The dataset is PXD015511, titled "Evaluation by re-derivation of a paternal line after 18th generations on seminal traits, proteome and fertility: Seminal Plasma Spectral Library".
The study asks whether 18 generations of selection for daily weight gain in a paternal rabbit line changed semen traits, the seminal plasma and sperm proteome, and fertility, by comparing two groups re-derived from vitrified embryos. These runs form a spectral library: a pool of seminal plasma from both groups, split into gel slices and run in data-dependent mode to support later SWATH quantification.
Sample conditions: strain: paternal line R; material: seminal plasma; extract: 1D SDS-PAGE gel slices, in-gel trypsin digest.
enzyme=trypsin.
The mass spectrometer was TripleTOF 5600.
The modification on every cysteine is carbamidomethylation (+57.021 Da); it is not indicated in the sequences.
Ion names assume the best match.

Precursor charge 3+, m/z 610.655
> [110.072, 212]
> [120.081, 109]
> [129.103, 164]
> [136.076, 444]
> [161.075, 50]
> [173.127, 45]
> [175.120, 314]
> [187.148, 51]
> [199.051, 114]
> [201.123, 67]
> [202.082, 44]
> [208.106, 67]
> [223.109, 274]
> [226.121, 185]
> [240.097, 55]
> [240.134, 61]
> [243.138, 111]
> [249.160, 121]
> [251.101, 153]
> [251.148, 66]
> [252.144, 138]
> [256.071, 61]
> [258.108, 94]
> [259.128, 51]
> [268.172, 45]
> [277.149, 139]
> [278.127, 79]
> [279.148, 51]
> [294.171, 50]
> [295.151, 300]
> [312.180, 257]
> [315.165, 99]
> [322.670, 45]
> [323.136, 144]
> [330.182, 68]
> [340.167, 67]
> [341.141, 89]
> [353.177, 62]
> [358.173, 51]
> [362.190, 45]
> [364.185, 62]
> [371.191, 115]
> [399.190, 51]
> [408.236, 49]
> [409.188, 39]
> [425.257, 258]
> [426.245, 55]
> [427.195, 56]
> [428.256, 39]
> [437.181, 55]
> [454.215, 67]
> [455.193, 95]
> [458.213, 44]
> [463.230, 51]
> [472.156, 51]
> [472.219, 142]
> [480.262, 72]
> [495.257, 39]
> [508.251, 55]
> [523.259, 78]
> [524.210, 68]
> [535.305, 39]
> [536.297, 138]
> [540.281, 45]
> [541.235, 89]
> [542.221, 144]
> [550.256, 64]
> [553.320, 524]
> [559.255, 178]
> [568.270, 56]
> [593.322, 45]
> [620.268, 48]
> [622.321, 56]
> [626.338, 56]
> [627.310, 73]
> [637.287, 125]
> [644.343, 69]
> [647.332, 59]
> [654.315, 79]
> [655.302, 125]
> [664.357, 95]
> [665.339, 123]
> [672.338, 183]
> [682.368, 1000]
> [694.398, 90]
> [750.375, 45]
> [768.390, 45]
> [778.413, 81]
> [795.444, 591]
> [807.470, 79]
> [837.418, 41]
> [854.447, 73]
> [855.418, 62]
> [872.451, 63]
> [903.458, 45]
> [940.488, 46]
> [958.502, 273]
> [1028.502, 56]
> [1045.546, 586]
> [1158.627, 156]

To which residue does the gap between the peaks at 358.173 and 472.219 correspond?
The residue mass of asparagine (N) is 114.043, which matches the gap of 114.046.

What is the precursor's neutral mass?
(m/z − 1.00728) × 3 = 1828.943 Da.

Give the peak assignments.
| m/z | ion |
|---|---|
| 175.120 | y1 +R |
| 312.180 | y2 +H |
| 425.257 | y3 +I |
| 553.320 | y4 +Q |
| 682.368 | y5 +E |
| 795.444 | y6 +L |
| 958.502 | y7 +Y |
| 1045.546 | y8 +S |
| 1158.627 | y9 +I |
| 358.173 | b3 +DNK |
| 472.219 | b4 +N |
| 559.255 | b5 +S |
| 672.338 | b6 +L |
| 872.451 | b8 +IS |
| 294.171 | y2-18 |
| 295.151 | y2-17 |
| 408.236 | y3-17 |
| 536.297 | y4-17 |
| 664.357 | y5-18 |
| 665.339 | y5-17 |
| 778.413 | y6-17 |
| 940.488 | y7-18 |
| 1028.502 | y8-17 |
| 340.167 | b3-18 |
| 341.141 | b3-17 |
| 455.193 | b4-17 |
| 541.235 | b5-18 |
| 542.221 | b5-17 |
| 654.315 | b6-18 |
| 655.302 | b6-17 |
| 768.390 | b7-17 |
| 854.447 | b8-18 |
| 855.418 | b8-17 |
| 202.082 | a2 |
| 330.182 | a3 |
| 644.343 | a6 |
| 201.123 | int(SL) |
| 240.097 | int(EQ-18) |
| 258.108 | int(EQ) |
| 315.165 | int(NSL) |
| 508.251 | int(EQIH) |
| 110.072 | imm(H) |
| 136.076 | imm(Y) |

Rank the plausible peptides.
  DNKNSLISYLEQIHR - near certain, 99%

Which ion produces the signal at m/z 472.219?
Identity of m/z 472.219: b4 - the first 4 residues (DNKN), charge 1+.

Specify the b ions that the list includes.
b3, b4, b5, b6 and b8.

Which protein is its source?
Carboxypeptidase E (G1SUM6), residues 356 to 370; number of other genes with the same peptide: 4.